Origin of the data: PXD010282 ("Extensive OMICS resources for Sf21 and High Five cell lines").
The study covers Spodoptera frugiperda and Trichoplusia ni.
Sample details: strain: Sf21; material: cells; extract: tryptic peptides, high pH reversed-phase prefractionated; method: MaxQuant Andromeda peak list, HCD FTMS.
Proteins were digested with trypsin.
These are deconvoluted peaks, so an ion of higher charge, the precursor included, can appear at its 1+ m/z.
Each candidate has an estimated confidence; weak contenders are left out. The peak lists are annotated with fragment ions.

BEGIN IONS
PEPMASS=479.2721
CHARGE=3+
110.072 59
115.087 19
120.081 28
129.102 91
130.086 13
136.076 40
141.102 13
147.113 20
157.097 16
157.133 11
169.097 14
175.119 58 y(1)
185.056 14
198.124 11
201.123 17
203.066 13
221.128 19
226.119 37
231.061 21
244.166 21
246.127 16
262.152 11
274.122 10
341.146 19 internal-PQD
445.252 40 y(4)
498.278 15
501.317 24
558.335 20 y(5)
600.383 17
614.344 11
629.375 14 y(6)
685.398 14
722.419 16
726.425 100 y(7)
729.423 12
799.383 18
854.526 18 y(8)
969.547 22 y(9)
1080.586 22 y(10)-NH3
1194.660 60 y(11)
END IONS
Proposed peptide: AGIPQDKPALGVNR (confidence 99%)
Calculated mass: 1434.7943 Da; Error: +0.1 ppm; Matched intensity: 37%; Cleavages seen: 8 of 13; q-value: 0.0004